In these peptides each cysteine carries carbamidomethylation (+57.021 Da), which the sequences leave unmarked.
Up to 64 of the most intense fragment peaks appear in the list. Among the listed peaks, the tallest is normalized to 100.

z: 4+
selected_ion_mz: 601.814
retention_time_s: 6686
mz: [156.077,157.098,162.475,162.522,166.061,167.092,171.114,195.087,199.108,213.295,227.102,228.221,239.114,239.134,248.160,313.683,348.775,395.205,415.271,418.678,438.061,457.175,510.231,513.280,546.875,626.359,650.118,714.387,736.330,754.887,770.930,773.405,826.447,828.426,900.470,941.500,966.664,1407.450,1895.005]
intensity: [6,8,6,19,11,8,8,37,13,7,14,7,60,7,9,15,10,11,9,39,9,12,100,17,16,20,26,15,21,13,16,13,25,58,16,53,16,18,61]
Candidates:
1. THGVDPEQLVHHILSDLHQTK: 0.99
Theoretical neutral mass: 2403.2295 Da
Protein match: THUMP domain-containing protein 1 (thumpd1, A0A6P6J2P4)
Position in protein: 119-139
Precursor neutral mass: 2403.227 Da
Order taken from the database: T1-H2, G3-V4, P6-E7, V10-I13, S15-D16, H18-Q19, T20-K21
Fragment assignments:
157.098 → internal GV
167.092 → internal HG-CO
195.087 → internal HG
199.108 → internal PE-CO
227.102 → internal PE
239.114 → b2
248.160 → y2
313.683 → y5^2
395.205 → b4
510.231 → b5
513.280 → y4
626.359 → y5
714.387 → y12^2
736.330 → b7
770.930 → y13^2
826.447 → y14-NH3^2
828.426 → y7
941.500 → y8
1895.005 → y16

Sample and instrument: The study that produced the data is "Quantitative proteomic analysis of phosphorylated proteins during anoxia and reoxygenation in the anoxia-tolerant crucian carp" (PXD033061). The sample was taken from Carassius carassius. Brain tissue lysed, acetone-precipitated, reduced, alkylated and trypsin-digested; phosphopeptides enriched on TiO2; nano-LC C18 50 cm, 180 min gradient; Q Exactive data-dependent top-10 HCD, label-free quantitation. Experimental condition: material: brain; extract: phosphopeptides (TiO2 enrichment). Proteins were cut into peptides with trypsin. Instrument of acquisition: Q Exactive.